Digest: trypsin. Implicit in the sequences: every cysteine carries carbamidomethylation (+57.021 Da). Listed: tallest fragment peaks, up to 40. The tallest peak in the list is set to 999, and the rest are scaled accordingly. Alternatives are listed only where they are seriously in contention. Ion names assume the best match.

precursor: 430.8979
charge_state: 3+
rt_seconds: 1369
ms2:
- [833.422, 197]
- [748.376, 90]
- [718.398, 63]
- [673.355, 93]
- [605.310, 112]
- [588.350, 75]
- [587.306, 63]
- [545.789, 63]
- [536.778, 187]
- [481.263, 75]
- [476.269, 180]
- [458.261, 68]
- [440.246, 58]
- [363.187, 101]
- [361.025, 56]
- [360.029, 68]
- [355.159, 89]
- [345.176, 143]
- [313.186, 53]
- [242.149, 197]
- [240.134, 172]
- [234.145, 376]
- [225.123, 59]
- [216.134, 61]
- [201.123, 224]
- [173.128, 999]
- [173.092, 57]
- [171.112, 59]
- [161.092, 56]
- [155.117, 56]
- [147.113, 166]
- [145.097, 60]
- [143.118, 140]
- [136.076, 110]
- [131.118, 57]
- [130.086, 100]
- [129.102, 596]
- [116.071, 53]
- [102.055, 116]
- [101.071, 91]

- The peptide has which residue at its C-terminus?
  Lysine [K].

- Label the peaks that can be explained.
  {"147.113": "y1 +K", "234.145": "y2 +S", "363.187": "y3 +E", "476.269": "y4 +I", "605.310": "y5 +E", "718.398": "y6 +I", "833.422": "y7 +D", "481.263": "y8(2+) +K", "545.789": "y9(2+) +E", "201.123": "b2 +TV", "458.261": "b4 +EK", "129.102": "y1-18", "130.086": "y1-17", "216.134": "y2-18", "345.176": "y3-18", "173.092": "y3-18(2+)", "587.306": "y5-18", "536.778": "y9-18(2+)", "440.246": "b4-18", "173.128": "a2", "102.055": "immonium E"}

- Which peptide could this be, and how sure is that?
  1. TVEKDIEIESK (confidence 99%)

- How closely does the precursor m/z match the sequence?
  The mass error is +0.3 ppm, as the calculated m/z is 430.8978.